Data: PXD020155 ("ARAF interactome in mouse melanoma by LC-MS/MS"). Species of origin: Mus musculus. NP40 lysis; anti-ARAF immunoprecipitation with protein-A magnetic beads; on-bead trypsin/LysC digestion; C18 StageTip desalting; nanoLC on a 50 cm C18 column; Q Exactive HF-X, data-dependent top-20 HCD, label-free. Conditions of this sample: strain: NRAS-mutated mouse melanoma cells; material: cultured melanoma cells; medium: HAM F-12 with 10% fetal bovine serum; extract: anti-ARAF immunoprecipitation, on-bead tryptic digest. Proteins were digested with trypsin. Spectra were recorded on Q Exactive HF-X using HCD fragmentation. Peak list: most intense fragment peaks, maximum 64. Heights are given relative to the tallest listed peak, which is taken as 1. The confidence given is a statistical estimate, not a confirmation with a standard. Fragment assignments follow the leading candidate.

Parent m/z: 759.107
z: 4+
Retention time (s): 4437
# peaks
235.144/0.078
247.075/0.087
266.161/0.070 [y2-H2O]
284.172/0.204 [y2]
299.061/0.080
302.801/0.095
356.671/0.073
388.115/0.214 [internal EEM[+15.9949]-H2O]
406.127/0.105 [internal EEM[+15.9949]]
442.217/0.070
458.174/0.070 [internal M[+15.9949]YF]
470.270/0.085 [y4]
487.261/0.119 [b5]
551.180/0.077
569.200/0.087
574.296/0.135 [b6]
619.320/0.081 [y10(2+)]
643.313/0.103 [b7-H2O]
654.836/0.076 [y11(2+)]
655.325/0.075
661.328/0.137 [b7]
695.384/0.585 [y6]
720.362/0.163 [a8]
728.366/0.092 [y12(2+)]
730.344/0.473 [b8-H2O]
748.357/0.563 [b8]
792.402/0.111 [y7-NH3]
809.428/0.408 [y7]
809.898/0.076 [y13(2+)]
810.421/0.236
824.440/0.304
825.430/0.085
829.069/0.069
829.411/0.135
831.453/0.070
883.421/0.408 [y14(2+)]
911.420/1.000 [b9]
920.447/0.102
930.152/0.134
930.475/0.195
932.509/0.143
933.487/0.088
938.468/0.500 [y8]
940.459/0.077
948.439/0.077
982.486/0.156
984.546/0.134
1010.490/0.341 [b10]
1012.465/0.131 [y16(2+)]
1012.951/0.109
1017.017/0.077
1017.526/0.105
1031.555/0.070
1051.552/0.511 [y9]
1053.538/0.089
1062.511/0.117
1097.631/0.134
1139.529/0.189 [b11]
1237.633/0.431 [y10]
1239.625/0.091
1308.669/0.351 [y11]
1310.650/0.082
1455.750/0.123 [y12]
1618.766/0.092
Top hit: SRSGVSSSYVEEM[+15.9949]YFAWLENPQSVHK
Assignment confidence: 0.99
Modifications: oxidation on M13 | Chemical formula: C134H197N35O44S | Share of listed intensity explained: 68% | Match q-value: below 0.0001 | From protein: 2-oxoglutarate dehydrogenase-like, mitochondrial (Ogdhl, E9Q7L0)